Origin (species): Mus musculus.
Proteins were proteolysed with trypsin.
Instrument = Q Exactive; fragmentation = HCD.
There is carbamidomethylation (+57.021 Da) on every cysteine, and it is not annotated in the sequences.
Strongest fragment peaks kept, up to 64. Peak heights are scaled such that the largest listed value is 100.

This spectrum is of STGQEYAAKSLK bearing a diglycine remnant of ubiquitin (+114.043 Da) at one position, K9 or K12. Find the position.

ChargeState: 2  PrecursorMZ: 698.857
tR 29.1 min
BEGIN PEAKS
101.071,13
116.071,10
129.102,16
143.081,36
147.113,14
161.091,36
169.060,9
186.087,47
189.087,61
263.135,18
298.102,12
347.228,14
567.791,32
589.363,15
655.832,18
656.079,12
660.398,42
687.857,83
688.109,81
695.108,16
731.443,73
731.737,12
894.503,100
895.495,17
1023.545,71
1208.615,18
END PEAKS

The site is K9, and the peptide is written STGQEYAAK[GG]SLK. Checked against y_1 at 147.113 and y_3 at 347.228: K9 fits, no fit for K12.

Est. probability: 0.99
Peak annotations:
- 147.113: y_1
- 347.228: y_3
- 589.363: y_4
- 660.398: y_5
- 731.443: y_6
- 894.503: y_7
- 1023.545: y_8
- 1208.615: y_10
- 189.087: b_2
- 129.102: y_1-H2O
- 567.791: y_9-NH3^2
- 161.091: a_2
- 143.081: int. AA
- 186.087: int. GQ
- 101.071: immonium Q